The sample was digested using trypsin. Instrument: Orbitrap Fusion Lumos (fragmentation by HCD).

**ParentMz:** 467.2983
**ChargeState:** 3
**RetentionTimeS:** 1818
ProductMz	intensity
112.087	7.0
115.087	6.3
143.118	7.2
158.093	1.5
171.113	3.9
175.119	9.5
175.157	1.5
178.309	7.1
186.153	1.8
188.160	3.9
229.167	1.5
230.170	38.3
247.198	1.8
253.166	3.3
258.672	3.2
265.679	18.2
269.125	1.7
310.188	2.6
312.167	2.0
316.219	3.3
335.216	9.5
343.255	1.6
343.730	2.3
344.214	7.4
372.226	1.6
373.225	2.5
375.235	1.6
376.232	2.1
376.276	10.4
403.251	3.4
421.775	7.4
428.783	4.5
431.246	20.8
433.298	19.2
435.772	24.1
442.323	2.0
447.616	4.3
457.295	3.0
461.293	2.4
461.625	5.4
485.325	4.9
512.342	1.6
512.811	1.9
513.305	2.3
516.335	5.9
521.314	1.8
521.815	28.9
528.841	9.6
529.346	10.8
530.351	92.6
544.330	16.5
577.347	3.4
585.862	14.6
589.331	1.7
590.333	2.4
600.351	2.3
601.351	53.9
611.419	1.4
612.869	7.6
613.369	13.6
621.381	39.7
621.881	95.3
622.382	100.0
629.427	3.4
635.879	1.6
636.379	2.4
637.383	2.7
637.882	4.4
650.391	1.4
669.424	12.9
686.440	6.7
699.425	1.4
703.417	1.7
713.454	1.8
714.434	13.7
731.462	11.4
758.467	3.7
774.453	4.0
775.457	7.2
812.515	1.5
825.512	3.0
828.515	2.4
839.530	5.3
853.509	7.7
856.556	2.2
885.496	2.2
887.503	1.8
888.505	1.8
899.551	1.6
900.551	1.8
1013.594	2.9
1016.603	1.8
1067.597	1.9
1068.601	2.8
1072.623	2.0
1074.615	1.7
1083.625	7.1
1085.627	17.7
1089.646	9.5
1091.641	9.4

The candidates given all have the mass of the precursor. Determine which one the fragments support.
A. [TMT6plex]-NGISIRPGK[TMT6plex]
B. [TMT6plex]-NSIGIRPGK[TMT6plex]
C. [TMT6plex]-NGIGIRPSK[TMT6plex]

Answer B: [TMT6plex]-NSIGIRPGK[TMT6plex].

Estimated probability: 0.99
Labelled peaks: y1 at 376.276, y2 at 433.298, y3 at 530.351, y3^2 at 265.679, y4^2 at 343.730, y6 at 856.556, y6^2 at 428.783, y7^2 at 485.325, y8^2 at 528.841, b1 at 344.214, b2 at 431.246, b3 at 544.330, b4 at 601.351, b5 at 714.434, b6^2 at 435.772, b8^2 at 512.811, y3-H2O at 512.342, y4-NH3 at 669.424, y4-NH3^2 at 335.216, y6-NH3 at 839.530, b6-NH3 at 853.509, a1 at 316.219, a2 at 403.251, a3 at 516.335, a5 at 686.440, precursor-H2O^3 at 461.293, precursor-NH3^3 at 461.625, imm R-NH3 at 112.087, whole tag at 230.170, y8^2 isotope at 529.346